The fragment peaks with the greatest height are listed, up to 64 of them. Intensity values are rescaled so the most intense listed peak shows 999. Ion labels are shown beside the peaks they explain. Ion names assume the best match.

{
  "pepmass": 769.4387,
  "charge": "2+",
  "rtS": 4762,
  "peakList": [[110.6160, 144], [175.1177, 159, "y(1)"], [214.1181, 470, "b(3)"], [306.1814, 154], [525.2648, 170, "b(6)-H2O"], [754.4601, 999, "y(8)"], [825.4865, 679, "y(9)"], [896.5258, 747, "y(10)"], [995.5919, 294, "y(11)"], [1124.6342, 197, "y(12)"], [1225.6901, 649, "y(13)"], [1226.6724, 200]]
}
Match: AAAVTEVAAPAAVAAVR, very strong, 99%
Modifications: none; Formula: C67H116N20O21; Theoretical neutral mass: 1536.8624 Da; Error: +0.3 ppm; Bonds covered: 8 of 16

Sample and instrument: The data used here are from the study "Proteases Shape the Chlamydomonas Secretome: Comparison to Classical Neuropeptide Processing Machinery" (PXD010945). This one is from Chlamydomonas reinhardtii. Digestion was done with trypsin. The mass spectrometer was Orbitrap Fusion.